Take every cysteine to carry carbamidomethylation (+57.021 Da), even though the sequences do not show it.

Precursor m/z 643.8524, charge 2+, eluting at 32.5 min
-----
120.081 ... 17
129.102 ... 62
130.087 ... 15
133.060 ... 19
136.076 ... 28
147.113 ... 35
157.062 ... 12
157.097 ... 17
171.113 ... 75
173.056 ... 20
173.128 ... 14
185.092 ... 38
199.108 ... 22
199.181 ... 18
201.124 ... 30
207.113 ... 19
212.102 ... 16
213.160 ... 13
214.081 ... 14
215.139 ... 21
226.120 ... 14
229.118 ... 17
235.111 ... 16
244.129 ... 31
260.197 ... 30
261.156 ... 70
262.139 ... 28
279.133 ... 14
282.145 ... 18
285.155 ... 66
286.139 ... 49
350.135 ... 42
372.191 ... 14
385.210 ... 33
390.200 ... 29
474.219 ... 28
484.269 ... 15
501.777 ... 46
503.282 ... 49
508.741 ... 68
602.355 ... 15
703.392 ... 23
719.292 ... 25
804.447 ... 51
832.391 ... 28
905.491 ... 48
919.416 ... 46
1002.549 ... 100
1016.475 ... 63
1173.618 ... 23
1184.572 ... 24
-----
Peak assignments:
129.102: y1-H2O
130.087: y1-NH3
147.113: y1
171.113: b2
173.128: int(TV-CO)
199.108: int(PT)
201.124: int(TV)
212.102: int(NP)
213.160: int(VL)
244.129: y2-NH3
261.156: y2
285.155: b3
372.191: y3-H2O
390.200: y3
501.777: y9++
503.282: y4
602.355: y5
703.392: y6
804.447: y7
905.491: y8
1002.549: y9
1173.618: y11
Best hit: LGNPTTTVLENK, very strong
PTMs: none; Molecular formula: C55H95N15O20; Calculated mass: 1285.6878 Da; Precursor error: +1.9 ppm; Bond coverage: 11 of 11; Order taken from the database: none
Likely co-fragmented peptide: DGVPSIMNPDDK, 2+, precursor 644.30. Ions: b2 173.056, y2 262.139, y4 474.219, y7 832.391, y8 919.416, y9 1016.475

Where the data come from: The digesting enzyme was trypsin. Precursors were fragmented using HCD; instrument: Q Exactive HF.